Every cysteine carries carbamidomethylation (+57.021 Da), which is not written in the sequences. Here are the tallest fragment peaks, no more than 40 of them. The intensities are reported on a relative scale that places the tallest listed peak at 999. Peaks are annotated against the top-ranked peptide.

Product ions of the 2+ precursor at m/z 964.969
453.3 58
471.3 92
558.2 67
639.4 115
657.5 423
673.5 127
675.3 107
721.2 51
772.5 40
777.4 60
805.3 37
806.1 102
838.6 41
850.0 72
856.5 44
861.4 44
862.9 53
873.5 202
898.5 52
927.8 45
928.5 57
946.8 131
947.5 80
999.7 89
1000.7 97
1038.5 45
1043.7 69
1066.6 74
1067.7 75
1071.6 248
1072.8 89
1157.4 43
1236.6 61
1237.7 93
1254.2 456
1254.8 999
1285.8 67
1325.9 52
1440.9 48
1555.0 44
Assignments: 471.3: b6-H2O, 558.2: y4, 657.5: b7-H2O, 673.5: y5, 675.3: b7, 721.2: y12(2+), 850.0: y16(2+), 856.5: y7-NH3, 873.5: y7, 1038.5: b11-H2O, 1043.7: y9, 1236.6: y11-H2O, 1237.7: y11-NH3, 1254.8: y11, 1440.9: y12, 1555.0: y14
First choice: ETGSGGWPNGLTVDYLEK(+6.02)
Confidence in the match: 99%
Mods: a heavy SILAC label on K18
Chemical formula: C79[13C]6H127N21O30
Calculated monoisotopic mass: 1927.9259 Da
Bond coverage: 8 of 17
Protein: Prolow-density lipoprotein receptor-related protein 1 (Lrp1, Q91ZX7)
Position in protein: 1430-1447
Species: Mus musculus
Observed mass: 1927.923 Da
Order not shown by the fragments: E1-T2, G3-S4, P8-N9, G10-L11, T12-V13, Y15-K18

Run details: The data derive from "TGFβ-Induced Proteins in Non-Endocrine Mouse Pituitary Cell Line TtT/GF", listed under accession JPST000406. Sample: Mus musculus. The sample: strain: TtT/GF; material: cultured cells; silac mix: vehicle (light) and TGFβ (heavy); fraction: fraction 2. The digestion used trypsin. Data were collected on LTQ Orbitrap. Low-resolution MS/MS; allow 0.5 m/z on fragment masses.